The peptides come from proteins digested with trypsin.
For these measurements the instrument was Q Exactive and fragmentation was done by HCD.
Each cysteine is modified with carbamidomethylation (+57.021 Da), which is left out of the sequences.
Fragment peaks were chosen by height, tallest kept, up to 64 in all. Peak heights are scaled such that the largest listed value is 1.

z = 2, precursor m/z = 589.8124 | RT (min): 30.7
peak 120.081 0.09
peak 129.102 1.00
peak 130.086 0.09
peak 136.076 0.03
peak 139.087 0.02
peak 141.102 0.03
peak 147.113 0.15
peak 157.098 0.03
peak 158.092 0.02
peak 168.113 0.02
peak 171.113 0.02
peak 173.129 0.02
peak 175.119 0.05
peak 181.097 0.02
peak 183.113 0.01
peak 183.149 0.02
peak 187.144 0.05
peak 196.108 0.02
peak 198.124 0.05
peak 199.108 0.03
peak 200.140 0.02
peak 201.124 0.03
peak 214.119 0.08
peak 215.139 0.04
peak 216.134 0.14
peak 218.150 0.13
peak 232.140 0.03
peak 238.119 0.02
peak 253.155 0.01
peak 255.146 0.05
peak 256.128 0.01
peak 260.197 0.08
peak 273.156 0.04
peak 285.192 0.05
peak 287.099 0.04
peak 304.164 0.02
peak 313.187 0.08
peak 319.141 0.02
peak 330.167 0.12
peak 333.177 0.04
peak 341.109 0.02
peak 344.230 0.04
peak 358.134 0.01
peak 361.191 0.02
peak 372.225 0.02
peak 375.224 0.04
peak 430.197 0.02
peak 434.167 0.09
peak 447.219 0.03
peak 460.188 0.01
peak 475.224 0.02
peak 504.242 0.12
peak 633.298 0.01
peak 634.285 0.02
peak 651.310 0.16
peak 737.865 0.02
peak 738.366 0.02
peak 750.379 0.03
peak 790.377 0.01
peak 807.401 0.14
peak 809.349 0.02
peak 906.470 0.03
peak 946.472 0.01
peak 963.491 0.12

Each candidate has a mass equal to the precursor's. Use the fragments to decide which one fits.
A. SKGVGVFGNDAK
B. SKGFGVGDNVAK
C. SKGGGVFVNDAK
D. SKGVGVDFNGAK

SKGVGVFGNDAK, listed as A. Count of matched b and y ions: 13 for A, 6 for B, 8 for C and 10 for D.

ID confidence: very high, 99%
Peak labels:
| m/z | ion |
|---|---|
| 129.102 | y1-H2O |
| 651.310 | y6 |
| 147.113 | y1 |
| 216.134 | b2 |
| 807.401 | y8 |
| 218.150 | y2 |
| 963.491 | y10 |
| 504.242 | y5 |
| 120.081 | F immonium |
| 434.167 | int FGND |
| 130.086 | y1-NH3 |
| 313.187 | int GVGV |
| 214.119 | int GVG |
| 285.192 | int KGV |
| 255.146 | b3-H2O |
| 198.124 | b2-H2O |
| 273.156 | b3 |
| 344.230 | a4 |
| 333.177 | y3 |
| 287.099 | int GND |
| 447.219 | y4 |
| 906.470 | y9 |
| 199.108 | b2-NH3 |
| 157.098 | int GV |
| 201.124 | y2-NH3 |
| 750.379 | y7 |
| 319.141 | int FGN |
| 430.197 | y4-NH3 |
| 200.140 | y2-H2O |
| 634.285 | y6-NH3 |
| 372.225 | b4 |
| 304.164 | int GVF |
| 790.377 | y8-NH3 |
| 358.134 | int GNDA |
| 946.472 | y10-NH3 |
| 633.298 | y6-H2O |
| 256.128 | b3-NH3 |